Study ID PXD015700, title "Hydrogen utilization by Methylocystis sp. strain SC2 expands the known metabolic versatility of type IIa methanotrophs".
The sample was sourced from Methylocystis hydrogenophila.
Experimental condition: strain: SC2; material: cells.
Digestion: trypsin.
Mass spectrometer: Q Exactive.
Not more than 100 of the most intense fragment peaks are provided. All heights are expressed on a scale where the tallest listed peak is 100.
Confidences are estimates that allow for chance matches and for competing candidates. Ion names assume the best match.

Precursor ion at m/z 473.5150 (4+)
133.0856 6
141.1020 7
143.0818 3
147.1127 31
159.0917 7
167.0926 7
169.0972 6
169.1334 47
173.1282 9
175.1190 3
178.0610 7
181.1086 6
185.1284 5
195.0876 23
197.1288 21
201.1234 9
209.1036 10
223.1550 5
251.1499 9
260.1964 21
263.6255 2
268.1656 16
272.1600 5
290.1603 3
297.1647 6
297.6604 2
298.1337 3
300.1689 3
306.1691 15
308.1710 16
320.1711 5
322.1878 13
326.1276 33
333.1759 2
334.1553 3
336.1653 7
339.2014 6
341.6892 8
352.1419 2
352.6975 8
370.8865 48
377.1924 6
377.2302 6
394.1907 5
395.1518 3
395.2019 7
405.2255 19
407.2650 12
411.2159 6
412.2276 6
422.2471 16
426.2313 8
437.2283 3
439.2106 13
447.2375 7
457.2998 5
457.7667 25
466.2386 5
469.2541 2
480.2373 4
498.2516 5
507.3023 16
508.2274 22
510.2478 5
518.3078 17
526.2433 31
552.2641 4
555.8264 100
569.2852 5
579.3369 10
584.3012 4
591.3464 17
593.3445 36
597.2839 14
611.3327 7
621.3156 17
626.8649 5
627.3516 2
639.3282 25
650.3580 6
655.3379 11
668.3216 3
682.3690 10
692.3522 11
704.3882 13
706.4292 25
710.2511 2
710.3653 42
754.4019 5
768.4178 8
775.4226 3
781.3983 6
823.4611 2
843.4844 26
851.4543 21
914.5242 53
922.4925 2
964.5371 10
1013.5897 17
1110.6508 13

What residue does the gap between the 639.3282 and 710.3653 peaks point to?
Observed difference: 71.0371. Matching residue: alanine (A). Residue mass: 71.0371.

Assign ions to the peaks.
int AP-CO at 141.1020, int AA at 143.0818, y1 at 147.1127, Imm-W at 159.0917, int GH-CO at 167.0926, int AP at 169.0972, int PV-CO at 169.1334, int IS-CO at 173.1282, int AH-CO at 181.1086, int LA at 185.1284, int GH at 195.0876, int PV at 197.1288, int IS at 201.1234, int AH at 209.1036, int HI-CO at 223.1550, int HI at 251.1499, y2 at 260.1964, b5++ at 263.6255, int APV at 268.1656, int SLA at 272.1600, a3 at 298.1337, int IW at 300.1689, int GHI at 308.1710, b6++ at 320.1711, int AHI at 322.1878, b3 at 326.1276, int WF at 334.1553, int AAPV at 339.2014, y9+++ at 370.8865, int GHIS at 395.2019, int PVAH at 405.2255, y3 at 407.2650, a4 at 411.2159, y6++ at 422.2471, int HIW at 437.2283, b4 at 439.2106, int IWF at 447.2375, y7++ at 457.7667, p-NH3++++ at 469.2541, a5 at 498.2516, y8++ at 507.3023, int PVAHI at 518.3078, b5 at 526.2433, y9++ at 555.8264, int HIWF at 584.3012, y10++ at 591.3464, y4 at 593.3445, a6 at 611.3327, b6-H2O at 621.3156, y11++ at 626.8649, b6 at 639.3282, a7 at 682.3690, b7-H2O at 692.3522, int PVAHIW at 704.3882, y5 at 706.4292, b7 at 710.3653, b8 at 781.3983, y6 at 843.4844, y7 at 914.5242, y8 at 1013.5897, y9 at 1110.6508

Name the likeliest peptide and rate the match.
- MGHISLAAPVAHIWFLK (0.99)

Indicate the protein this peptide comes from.
DNA-directed RNA polymerase subunit beta' (rpoC, A0A9W6LR85, Methylocystis echinoides), residues 104 to 120; number of other genes with the same peptide: 1.